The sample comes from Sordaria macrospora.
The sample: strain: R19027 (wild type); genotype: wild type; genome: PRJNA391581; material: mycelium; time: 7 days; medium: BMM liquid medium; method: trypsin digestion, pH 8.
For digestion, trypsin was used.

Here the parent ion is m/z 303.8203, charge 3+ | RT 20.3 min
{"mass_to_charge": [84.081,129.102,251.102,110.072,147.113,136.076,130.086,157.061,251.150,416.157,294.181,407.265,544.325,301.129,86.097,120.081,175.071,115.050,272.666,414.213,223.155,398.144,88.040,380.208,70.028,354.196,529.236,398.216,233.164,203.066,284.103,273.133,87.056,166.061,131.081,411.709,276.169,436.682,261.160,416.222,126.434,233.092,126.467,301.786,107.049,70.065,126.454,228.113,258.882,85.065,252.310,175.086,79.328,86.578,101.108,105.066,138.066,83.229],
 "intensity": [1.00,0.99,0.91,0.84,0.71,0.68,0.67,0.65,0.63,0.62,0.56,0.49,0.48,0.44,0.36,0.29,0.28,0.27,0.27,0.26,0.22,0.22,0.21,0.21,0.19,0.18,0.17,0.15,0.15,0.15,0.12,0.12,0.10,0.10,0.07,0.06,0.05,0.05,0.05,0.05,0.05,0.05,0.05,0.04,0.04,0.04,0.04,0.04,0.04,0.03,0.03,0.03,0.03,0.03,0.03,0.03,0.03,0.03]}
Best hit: SDYHLFK, high, 99%
Chemical formula: C43H60N10O12
Calculated monoisotopic mass: 908.4392 Da
Precursor mass error: -0.2 ppm
Observed mass: 908.439 Da
Fragment annotation: 84.081: immonium K-NH3 | 86.097: immonium L/I | 88.040: immonium D | 101.108: immonium K | 110.072: immonium H | 120.081: immonium F | 129.102: y1-H2O | 130.086: y1-NH3 | 136.076: immonium Y | 147.113: y1 | 175.071: a2 | 203.066: b2 | 223.155: int(HL-CO) | 233.164: int(LF-CO) | 251.150: int(HL) | 261.160: int(LF) | 272.666: y4^2+ | 273.133: int(YH-CO) | 276.169: y2-H2O | 294.181: y2 | 301.129: int(YH) | 354.196: y5^2+ | 398.216: int(HLF) | 407.265: y3 | 411.709: y6^2+ | 414.213: int(YHL) | 416.157: int(DYH) | 529.236: int(DYHL) | 544.325: y4